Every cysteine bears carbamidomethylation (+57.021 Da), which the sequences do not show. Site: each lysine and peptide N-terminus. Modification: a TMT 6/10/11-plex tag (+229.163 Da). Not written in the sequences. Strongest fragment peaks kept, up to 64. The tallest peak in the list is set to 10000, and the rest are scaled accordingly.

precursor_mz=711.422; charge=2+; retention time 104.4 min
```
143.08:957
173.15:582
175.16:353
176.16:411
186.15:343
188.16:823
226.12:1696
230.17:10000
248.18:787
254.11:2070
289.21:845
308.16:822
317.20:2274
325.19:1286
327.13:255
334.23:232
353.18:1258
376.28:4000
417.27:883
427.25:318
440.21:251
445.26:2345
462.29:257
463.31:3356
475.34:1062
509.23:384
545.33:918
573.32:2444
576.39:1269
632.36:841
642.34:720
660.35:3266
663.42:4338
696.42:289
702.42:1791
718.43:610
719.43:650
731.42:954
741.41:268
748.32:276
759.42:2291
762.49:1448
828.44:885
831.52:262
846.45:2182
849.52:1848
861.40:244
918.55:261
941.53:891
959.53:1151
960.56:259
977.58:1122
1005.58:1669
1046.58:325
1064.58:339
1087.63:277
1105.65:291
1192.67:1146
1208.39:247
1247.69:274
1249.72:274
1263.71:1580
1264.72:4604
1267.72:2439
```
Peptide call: SQQSVSLSK
Reliability: confident
Chemical formula: C55[13C]8H110N14[15N]2O20; Theoretical neutral mass: 1420.8291 Da; Protein: A-kinase anchor protein 13 (AKAP13, Q12802); Residues: 1895-1903; Measured neutral mass: 1420.829 Da
Interpreted peaks:
m/z 230.17: whole tag
m/z 663.42: y4
m/z 376.28: y1
m/z 463.31: y2
m/z 660.35: b4
m/z 573.32: b3
m/z 445.26: b2
m/z 759.42: b5
m/z 317.20: b1
m/z 846.45: b6
m/z 849.52: y6
m/z 702.42: prec-H2O 2+
m/z 762.49: y5
m/z 576.39: y3
m/z 977.58: y7
m/z 731.42: a5
m/z 545.33: a3
m/z 941.53: b7-H2O
m/z 828.44: b6-H2O
m/z 417.27: a2
m/z 289.21: a1
m/z 632.36: a4
m/z 642.34: b4-H2O
m/z 1046.58: b8
m/z 427.25: b2-H2O
m/z 1105.65: y8
m/z 1087.63: y8-H2O
m/z 741.41: b5-H2O
m/z 831.52: y6-H2O
m/z 960.56: y7-NH3

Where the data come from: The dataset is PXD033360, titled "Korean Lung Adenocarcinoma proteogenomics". The biological material was derived from Homo sapiens. Sample details: material: lung tissue; clinical group: never-smoker lung adenocarcinoma without EGFR or ALK alteration; extract: tryptic peptides, high-pH reversed-phase fraction, global proteome; fraction: 23. Digestion of the proteins employed trypsin. Instrument used: Q Exactive. Fragmentation used: HCD.